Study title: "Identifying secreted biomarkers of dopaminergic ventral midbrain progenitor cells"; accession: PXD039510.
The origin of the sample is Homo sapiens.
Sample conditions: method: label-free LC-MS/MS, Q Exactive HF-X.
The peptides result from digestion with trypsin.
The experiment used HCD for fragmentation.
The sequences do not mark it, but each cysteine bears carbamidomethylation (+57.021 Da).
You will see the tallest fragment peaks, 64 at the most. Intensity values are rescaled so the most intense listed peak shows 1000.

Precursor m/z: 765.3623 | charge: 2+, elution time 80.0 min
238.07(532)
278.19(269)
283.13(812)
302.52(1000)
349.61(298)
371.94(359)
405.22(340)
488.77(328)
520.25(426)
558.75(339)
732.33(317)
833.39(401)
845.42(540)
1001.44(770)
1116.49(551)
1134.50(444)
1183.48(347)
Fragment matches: y2 +TY 283.13, b4 405.22, b5 +D 520.25, b7 +PD 732.33, b8 +I 845.42, b11 +SDS 1134.50, b11-H2O 1116.49, b11-H2O++ 558.75
Peptide: VPAHDPDISDSLTY (90%)
Molecular formula: C67H100N16O25; Calculated mass: 1528.7046 Da; Error: +3.6 ppm; Share of listed intensity explained: 47%; Protein's organism: Homo sapiens; Measured neutral mass: 1528.710 Da